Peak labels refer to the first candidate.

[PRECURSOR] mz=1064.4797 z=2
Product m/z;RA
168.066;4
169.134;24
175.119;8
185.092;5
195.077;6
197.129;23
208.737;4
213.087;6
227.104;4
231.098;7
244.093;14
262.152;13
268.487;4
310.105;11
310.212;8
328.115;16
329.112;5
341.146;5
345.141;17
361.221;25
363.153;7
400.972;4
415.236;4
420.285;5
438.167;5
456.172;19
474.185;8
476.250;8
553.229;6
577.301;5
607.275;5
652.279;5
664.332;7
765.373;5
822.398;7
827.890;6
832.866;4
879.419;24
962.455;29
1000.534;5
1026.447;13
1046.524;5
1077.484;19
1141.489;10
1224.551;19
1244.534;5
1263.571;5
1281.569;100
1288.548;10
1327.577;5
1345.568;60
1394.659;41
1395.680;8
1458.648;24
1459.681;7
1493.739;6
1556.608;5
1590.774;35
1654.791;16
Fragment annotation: y1 = 175.119, y2 = 262.152, y3 = 361.221, y4 = 476.250, y5 = 577.301, y6 = 664.332, y7 = 765.373, y8 = 822.398, y9 = 879.419, y10 = 1026.447, y11 = 1141.489, y12 = 1288.548, y13 = 1345.568, y14 = 1458.648, y16 = 1654.791, y16++ = 827.890, b2 = 231.098, b4 = 474.185, y10-CH4SO = 962.455, y11-CH4SO = 1077.484, y12-CH4SO = 1224.551, y13-CH4SO = 1281.569, y13-H2O = 1327.577, y14-CH4SO = 1394.659, y16-CH4SO = 1590.774, b2-H2O = 213.087, b3-H2O = 328.115, b4-H2O = 456.172, b5-H2O = 553.229, int. PVI = 310.212, int. DQP = 341.146, int. TDQ = 345.141
Candidate: ETDQPVIGFDM(ox)GGTSTDVSR (confidence 0.99)
Mods: oxidation on M11
Formula: C87H138N24O36S
Intensity explained: 75%
Cleavages seen: 16 of 19
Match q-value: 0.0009

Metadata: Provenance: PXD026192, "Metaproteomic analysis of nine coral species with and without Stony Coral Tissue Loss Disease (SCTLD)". The sample: organism: Pseudodiploria clivosa; material: coral nubbin (tissue with skeleton). Protein cleavage by trypsin. What were the spectra measured on? Orbitrap Fusion Lumos.